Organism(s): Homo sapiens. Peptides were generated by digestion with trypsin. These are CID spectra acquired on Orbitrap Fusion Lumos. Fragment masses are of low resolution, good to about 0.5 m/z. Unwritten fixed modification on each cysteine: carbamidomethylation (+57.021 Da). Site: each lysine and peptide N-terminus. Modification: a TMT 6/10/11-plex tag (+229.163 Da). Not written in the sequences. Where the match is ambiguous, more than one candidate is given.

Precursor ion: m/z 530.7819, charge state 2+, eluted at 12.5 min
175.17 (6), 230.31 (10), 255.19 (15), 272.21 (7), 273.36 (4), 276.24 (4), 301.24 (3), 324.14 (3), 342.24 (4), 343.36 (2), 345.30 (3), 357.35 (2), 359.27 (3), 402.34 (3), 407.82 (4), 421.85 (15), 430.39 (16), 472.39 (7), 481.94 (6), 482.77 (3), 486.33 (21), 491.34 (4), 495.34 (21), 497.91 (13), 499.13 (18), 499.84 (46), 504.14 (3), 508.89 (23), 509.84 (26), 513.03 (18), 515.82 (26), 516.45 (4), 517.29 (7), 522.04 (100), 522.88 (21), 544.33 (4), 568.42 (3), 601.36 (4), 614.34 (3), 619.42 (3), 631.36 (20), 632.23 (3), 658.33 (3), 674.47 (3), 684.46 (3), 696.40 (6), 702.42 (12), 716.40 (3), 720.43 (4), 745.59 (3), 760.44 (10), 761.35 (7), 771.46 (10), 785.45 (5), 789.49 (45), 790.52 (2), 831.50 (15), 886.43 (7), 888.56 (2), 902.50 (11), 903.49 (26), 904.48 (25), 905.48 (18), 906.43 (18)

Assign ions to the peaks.
| m/z | ion |
|---|---|
| 522.04 | p-H2O++ |
| 789.49 | b6 |
| 631.36 | y6 |
| 430.39 | b2 |
| 255.19 | y2-NH3 |
| 702.42 | b5 |
| 760.44 | y7 |
| 771.46 | b6-H2O |
| 272.21 | y2 |
| 517.29 | y5 |
| 886.43 | b7 |
| 175.17 | y1 |
| 342.24 | y3-NH3 |
| 544.33 | b3 |
| 601.36 | b4 |
| 516.45 | a3 |
| 301.24 | b1 |
| 674.47 | a5 |
| 402.34 | a2 |
| 632.23 | y6 isotope |
| 684.46 | b5-H2O |
| 614.34 | y6-NH3 |
| 359.27 | y3 |
| 790.52 | b6 isotope |

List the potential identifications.
AENGTSPR, probability 0.99

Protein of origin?
Translocating chain-associated membrane protein 2 (TRAM2, Q15035), residues 356 to 363.

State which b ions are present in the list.
b1, b2, b3, b4, b5, b6 and b7.

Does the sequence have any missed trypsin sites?
No, none.